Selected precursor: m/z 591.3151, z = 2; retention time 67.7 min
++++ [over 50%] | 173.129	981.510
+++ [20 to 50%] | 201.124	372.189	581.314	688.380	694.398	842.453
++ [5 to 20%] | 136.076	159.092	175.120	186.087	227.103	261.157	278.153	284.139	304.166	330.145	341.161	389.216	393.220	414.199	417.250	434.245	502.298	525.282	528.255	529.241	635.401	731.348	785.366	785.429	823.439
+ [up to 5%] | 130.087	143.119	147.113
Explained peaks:
m/z 130.087: y1-NH3
m/z 147.113: y1
m/z 173.129: a2
m/z 201.124: b2
m/z 278.153: y2
m/z 304.166: int(FK(fo))
m/z 417.250: int(LFK(fo))
m/z 434.245: y3
m/z 581.314: y4
m/z 694.398: y5
m/z 823.439: y6
m/z 981.510: y8
Suggested sequence: SLGTELFK(fo)MK, 90%
Theoretical neutral mass: 1180.6162 Da; Error: -0.5 ppm; Explained intensity: 51%; Backbone bonds with an ion: 7 of 9; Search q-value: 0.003; Measured neutral mass: 1180.616 Da

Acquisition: Organism: Mus musculus. Sample conditions: material: soleus muscle fiber sarcoplasm, laser-microdissected; extract: tryptic digest. The proteins underwent trypsin digestion. The spectra were recorded on Q Exactive.